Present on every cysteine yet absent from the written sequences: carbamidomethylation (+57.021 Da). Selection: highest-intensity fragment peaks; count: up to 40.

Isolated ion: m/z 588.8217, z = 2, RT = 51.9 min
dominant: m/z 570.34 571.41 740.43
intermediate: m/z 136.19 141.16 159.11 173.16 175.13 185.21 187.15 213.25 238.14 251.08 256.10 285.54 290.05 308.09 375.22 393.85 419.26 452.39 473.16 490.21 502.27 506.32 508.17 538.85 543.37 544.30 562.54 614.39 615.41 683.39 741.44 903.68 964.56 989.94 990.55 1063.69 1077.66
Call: VSSYGLPNALR
Probability correct: 99%
Precursor error: -0.9 ppm
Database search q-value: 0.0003
Source protein: Histidinol-phosphate aminotransferase (hisC, A0AAX3WN90)
Organism: Methylorubrum extorquens
Observed mass: 1175.629 Da
Residues whose order the peaks leave open: N8-L10
Ions assigned:
Imm-Y 136.19
a2 159.11
y1 175.13
b2 187.15
b3-H2O 256.10
y5++ 285.54
b4-H2O 419.26
y8++ 452.39
y4 473.16
y5 570.34
y5 13C 571.41
y6 683.39
y7 740.43
y7 13C 741.44
y8 903.68
y9 990.55
y10 1077.66

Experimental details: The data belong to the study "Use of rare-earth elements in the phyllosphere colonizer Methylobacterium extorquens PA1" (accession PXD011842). Derived from Methylorubrum extorquens PA1. The peptides come from proteins digested with trypsin. Instrument used: Orbitrap Fusion. Fragmentation used: HCD. Fragment m/z values are accurate only to about 0.5.